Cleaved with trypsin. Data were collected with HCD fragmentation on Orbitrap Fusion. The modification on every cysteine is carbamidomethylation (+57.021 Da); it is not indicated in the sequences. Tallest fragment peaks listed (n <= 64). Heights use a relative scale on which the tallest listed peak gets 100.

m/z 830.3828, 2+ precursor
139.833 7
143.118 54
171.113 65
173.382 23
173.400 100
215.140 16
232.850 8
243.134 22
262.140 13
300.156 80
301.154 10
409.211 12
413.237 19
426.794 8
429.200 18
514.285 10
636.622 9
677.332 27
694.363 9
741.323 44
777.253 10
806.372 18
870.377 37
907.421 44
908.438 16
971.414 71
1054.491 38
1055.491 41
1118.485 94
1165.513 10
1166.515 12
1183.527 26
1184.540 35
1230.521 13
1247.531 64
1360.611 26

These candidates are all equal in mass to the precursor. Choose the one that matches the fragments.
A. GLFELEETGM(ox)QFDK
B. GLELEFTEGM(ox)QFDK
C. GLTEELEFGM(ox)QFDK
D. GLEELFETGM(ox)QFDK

GLELEFTEGM(ox)QFDK, option B. The matched b and y ions number 5 for A, 11 for B, 4 for C and 9 for D.

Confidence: 99%
Explained peaks: 143.118 [a(2)] | 171.113 [b(2)] | 215.140 [internal LE-CO] | 243.134 [internal LE] | 262.140 [y(2)] | 300.156 [b(3)] | 409.211 [y(3)] | 413.237 [b(4)] | 741.323 [y(6)] | 806.372 [y(7)-CH4SO] | 870.377 [y(7)] | 907.421 [y(8)-CH4SO] | 971.414 [y(8)] | 1054.491 [y(9)-CH4SO] | 1055.491 [y(9)-CH4SO iso1] | 1118.485 [y(9)] | 1183.527 [y(10)-CH4SO] | 1184.540 [y(10)-CH4SO iso1] | 1247.531 [y(10)] | 1360.611 [y(11)]